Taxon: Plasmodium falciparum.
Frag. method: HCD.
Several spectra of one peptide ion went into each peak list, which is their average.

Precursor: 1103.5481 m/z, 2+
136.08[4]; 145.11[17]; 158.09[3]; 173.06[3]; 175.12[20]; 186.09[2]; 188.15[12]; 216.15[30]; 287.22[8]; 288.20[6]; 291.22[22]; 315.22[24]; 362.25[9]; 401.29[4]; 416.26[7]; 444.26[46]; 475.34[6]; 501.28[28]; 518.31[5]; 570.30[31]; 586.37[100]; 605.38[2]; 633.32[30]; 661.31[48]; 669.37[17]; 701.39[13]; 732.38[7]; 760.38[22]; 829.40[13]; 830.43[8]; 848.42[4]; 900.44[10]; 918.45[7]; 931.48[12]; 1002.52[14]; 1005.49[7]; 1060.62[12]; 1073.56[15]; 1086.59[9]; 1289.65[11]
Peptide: (itraq4)-AVEGC(cam)VSASQAATEDGQLLR - firm, 99%
Mods: an iTRAQ 4-plex tag on the N-terminus and carbamidomethylation on C5; Explained intensity: 79%; Bonds covered: 17 of 19
What each peak is: 586.37 (y5), 661.31 (b5), 444.26 (b3), 633.32 (a5), 216.15 (b1), 501.28 (b4), 315.22 (b2), 760.38 (b6), 175.12 (y1), 145.11 (cleaved tag), 1073.56 (y10), 1002.52 (y9), 829.40 (b7-18), 701.39 (y6), 931.48 (y8), 188.15 (a1), 900.44 (b8-18), 287.22 (a2), 830.43 (y7), 416.26 (a3), 918.45 (b8), 1005.49 (b9), 732.38 (a6), 288.20 (y2), 401.29 (y3), 173.06 (DG internal), 158.09 (y1-17), 186.09 (GQ internal)